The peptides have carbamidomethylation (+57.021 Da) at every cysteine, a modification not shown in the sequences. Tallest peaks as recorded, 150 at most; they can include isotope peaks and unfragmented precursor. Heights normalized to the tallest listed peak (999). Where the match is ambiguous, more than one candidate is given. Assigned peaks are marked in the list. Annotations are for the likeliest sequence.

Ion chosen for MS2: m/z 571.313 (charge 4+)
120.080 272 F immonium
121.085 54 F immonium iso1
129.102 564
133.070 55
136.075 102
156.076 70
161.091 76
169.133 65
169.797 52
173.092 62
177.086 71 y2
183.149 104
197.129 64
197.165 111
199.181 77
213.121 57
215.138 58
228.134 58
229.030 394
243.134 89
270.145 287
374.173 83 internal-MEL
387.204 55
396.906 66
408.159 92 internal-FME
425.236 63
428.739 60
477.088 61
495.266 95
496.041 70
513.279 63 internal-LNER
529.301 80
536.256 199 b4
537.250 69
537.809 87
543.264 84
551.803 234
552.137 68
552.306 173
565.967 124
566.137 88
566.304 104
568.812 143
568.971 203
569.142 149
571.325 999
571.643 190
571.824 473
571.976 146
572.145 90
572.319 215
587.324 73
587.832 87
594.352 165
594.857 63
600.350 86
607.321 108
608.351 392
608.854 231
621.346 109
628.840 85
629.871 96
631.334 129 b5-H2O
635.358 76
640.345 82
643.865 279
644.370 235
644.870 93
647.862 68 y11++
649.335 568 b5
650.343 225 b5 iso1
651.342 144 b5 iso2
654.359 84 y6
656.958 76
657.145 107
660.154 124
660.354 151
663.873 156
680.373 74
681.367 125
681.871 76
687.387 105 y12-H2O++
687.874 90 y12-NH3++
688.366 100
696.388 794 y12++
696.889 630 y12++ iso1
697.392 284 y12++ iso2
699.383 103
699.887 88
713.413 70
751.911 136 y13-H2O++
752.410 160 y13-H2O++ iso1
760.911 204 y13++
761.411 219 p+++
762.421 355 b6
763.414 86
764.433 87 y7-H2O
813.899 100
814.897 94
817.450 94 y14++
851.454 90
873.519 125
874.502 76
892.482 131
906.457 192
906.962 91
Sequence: KFMELLEPLNERKHNLLAS
P(correct): 90%
Monoisotopic mass: 2281.2253 Da; Cleavages seen: 7 of 18; Organism: Homo sapiens; Residues the ladder does not order: K1-E4, L9-K13, H14-L17, A18-S19

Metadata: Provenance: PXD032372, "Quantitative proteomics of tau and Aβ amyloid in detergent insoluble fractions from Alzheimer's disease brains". Source species: Homo sapiens. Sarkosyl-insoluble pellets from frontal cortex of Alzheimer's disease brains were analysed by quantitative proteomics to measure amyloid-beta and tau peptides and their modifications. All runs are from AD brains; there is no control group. The peptides result from digestion with Lys-N. Recorded with HCD fragmentation (instrument: Orbitrap Eclipse).